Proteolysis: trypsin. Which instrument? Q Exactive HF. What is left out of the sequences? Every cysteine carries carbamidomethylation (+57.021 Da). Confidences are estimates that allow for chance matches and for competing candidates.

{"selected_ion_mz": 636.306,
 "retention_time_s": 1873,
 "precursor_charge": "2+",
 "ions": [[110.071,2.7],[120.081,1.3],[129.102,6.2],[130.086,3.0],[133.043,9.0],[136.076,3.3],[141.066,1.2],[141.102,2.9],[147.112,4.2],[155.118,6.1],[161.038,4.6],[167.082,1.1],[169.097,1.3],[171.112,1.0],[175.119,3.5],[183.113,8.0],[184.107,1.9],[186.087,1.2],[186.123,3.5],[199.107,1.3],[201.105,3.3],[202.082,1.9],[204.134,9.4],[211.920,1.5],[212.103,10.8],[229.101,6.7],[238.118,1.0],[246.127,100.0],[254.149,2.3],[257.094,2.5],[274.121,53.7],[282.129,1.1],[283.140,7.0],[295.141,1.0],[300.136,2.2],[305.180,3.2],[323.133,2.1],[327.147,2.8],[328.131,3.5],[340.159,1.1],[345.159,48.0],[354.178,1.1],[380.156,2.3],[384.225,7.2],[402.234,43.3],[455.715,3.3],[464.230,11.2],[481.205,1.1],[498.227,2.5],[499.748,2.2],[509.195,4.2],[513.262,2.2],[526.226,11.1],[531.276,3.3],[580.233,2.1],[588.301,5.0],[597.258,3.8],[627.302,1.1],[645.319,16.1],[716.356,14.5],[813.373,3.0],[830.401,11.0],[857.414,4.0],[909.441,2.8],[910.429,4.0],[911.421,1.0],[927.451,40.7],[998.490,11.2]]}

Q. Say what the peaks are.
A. 129.102 y1-H2O; 130.086 y1-NH3; 133.043 a1; 141.102 int. AP-CO; 147.112 y1; 169.097 int. AP; 171.112 int. PT-CO; 184.107 int. PN-CO; 186.087 int. NA; 186.123 y2-H2O; 199.107 int. PT; 204.134 y2; 212.103 int. PN; 246.127 a2; 274.121 b2; 283.140 int. APN; 305.180 y3; 327.147 b3-H2O; 340.159 int. PNAG; 345.159 b3; 354.178 int. APNA; 384.225 y4-H2O; 402.234 y4; 455.715 y10-NH3++; 464.230 y10++; 499.748 y11++; 513.262 y5-H2O; 526.226 int. PNAGGE; 531.276 y5; 588.301 y6; 645.319 y7; 716.356 y8; 813.373 y9-NH3; 830.401 y9; 909.441 y10-H2O; 910.429 y10-NH3; 927.451 y10; 998.490 y11

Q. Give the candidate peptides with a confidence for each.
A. CLAPNAGGEPTGK
Chance of being right: 99%
Next best: none

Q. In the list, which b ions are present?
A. b2 and b3.

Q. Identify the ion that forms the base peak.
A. The peak at m/z 246.127 belongs to a2, i.e. the first 2 residues (CL), charge 1+, minus CO.

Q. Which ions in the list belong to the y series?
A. y1, y2, y3, y4, y5, y6, y7, y8, y9, y10 and y11.